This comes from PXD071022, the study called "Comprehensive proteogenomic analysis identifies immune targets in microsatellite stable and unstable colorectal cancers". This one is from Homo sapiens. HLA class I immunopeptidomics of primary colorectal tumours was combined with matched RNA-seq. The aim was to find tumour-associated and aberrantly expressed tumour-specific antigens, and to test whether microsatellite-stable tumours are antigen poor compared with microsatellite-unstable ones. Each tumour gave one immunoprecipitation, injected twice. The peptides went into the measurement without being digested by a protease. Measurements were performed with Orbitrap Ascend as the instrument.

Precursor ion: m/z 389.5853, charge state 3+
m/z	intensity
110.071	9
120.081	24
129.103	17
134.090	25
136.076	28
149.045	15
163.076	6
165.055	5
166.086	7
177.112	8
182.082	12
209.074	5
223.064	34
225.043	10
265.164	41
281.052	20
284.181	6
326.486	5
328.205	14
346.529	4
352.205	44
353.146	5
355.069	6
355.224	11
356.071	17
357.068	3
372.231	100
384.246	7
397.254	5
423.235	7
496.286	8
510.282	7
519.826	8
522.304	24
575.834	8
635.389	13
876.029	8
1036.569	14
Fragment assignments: 120.081 -> immonium F | 129.103 -> b2 2+ | 166.086 -> y1 | 423.235 -> y3 | 519.826 -> y8 2+ | 522.304 -> y4 | 635.389 -> y5
Likeliest peptide: KKFKIVRTF
Chance of being right: 0.99
Alternatives: nothing close
Explained intensity: 17%
Bonds covered: 6 of 8
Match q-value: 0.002
From protein: Eukaryotic translation initiation factor 3 subunit G (EIF3G, O75821)
Location: 77-85
Organism: Homo sapiens
Order not fixed by the main ion series: F3-K4, R7-T8